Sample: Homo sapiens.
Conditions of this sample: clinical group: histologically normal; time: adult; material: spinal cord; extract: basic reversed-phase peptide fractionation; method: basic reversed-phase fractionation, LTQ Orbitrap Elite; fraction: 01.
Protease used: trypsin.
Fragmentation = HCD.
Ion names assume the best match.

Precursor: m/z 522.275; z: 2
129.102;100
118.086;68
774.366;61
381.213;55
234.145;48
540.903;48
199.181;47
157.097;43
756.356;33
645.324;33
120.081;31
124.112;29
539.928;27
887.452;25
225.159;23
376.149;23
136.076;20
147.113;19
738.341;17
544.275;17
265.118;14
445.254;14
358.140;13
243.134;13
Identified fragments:
y1 +K 147.11
y2 +S 234.15
y3 +F 381.21
y4 +Y 544.28
y5 +T 645.32
y6 +E 774.37
y7 +I 887.45
b1 +(+43.01)-L 157.10
y6-H2O 756.36
a1 129.10
int(IE) 243.13
int(TY) 265.12
imm. F 120.08
imm. Y 136.08
Top hit: (+43.01)-LIETYFSK - 0.99
Calculated mass: 1042.5335 Da | Intensity explained: 62% | Bonds covered: 7 of 7